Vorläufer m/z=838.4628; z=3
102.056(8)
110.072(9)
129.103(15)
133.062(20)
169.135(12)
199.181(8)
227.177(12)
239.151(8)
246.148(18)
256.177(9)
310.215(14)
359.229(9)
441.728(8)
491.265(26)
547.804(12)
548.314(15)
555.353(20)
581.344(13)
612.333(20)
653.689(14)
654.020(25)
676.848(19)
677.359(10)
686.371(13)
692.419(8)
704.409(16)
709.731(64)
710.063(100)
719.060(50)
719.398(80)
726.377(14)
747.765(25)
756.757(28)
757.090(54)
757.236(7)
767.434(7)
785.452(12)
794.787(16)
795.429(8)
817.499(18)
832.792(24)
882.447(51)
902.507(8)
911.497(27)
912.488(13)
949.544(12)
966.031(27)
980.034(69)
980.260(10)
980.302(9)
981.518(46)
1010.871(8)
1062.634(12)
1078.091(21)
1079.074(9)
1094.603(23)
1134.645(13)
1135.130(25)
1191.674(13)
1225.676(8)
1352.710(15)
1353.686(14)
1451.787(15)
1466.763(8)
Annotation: 133.062 y1 +N; 246.148 y2 +L; 359.229 y3 +L; 555.353 y5 +PV; 692.419 y6 +H; 949.544 y8 +KE; 1062.634 y9 +I; 256.177 b2 +VR; 581.344 b5 +PEV; 767.434 b6 +W; 882.447 b7 +D; 441.728 b7++; 981.518 b8 +V; 491.265 b8++; 1094.603 b9 +L; 547.804 b9++; 612.333 b10++ +E; 1352.710 b11 +E; 676.848 b11++; 1451.787 b12 +V; 726.377 b12++; 911.497 b15++ +IKE; 980.034 b16++ +H; 1078.091 b18++ +PV; 1134.645 b19++ +L; 239.151 b2-NH3; 902.507 b15-H2O++; 832.792 p-NH3+++; 199.181 int. LL-CO; 227.177 int. LL; 310.215 int. PVL; 102.056 immonium E; 110.072 immonium H
Ranked matches:
- VRPEVWDVLEEVIKEHPVLLN [0.90]
Modifications: none; Theoretical neutral mass: 2512.3690 Da; Intensity explained: 45%; Precursor neutral mass: 2512.367 Da; Order taken from the database: V1-R2, P3-V5, K14-E15, P17-V18

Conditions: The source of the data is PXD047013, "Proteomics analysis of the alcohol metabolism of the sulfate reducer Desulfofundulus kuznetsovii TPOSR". Sample species: Desulfofundulus sp. TPOSR. The sample: strain: TPOSR (DSM 110707); genome: GCF_011393055.1; material: cells; treatment: methanol (20 mM) as electron donor; time: mid-exponential phase. Protease used: trypsin. Instrument: Orbitrap Exploris 480; fragmentation: HCD.